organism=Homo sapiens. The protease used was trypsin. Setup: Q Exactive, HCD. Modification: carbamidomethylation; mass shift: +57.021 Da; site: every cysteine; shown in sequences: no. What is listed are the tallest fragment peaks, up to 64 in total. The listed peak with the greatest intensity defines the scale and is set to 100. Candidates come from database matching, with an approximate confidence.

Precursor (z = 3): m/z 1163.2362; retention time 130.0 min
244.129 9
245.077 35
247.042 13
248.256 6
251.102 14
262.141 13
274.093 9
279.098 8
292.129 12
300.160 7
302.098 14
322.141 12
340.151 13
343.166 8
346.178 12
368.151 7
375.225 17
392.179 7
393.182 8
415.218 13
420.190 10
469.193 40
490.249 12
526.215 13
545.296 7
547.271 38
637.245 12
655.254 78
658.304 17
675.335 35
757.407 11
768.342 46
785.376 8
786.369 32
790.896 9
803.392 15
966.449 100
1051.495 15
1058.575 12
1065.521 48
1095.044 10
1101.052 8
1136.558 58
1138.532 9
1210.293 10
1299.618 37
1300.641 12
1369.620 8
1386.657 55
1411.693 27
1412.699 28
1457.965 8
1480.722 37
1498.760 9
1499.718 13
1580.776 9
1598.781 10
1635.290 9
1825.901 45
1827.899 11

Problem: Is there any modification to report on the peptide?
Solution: Affirmative: cyclisation to pyroglutamate on the N-terminus.

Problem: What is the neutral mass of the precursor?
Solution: 3486.687 Da, where the mass equals 3 times (m/z − 1.00728).

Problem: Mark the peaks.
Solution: y2 (262.141), y3 (375.225), y4 (490.249), y5 (547.271), y6 (675.335), y7 (803.392), y8 (966.449), y9 (1065.521), y10 (1136.558), y11 (1299.618), y12 (1386.657), y13 (1499.718), b3 (340.151), b4 (469.193), b5 (526.215), b6 (655.254), b7 (768.342), b13 (1411.693), b17 (1825.901), b20 2+ (1095.044), y2-H2O (244.129), y6-NH3 (658.304), y7-H2O (785.376), y7-NH3 (786.369), y12-NH3 (1369.620), b3-H2O (322.141), b6-H2O (637.245), b10-H2O (1051.495), b14-H2O (1480.722), b15-NH3 (1580.776), b15-NH3 2+ (790.896), DE internal (245.077), SY internal (251.102), DY internal (279.098), YQ internal (292.129), DEG internal (302.098), LDY internal (392.179), SVLD internal (415.218), YQQ internal (420.190), b13 isotope (1412.699)

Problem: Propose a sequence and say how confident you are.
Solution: [-17.0265]-QLDEGEISTIDKVSVLDYLSYAVYQQGDLDK
How sure: 0.99
Next best: none in contention

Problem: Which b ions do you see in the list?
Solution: b3, b4, b5, b6, b7, b13, b17 and b20.

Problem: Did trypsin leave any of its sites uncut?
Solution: Missed after K12; count 1.

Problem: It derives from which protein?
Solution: Prolyl 4-hydroxylase subunit alpha-1 (P4HA1, P13674), residues 193 to 223.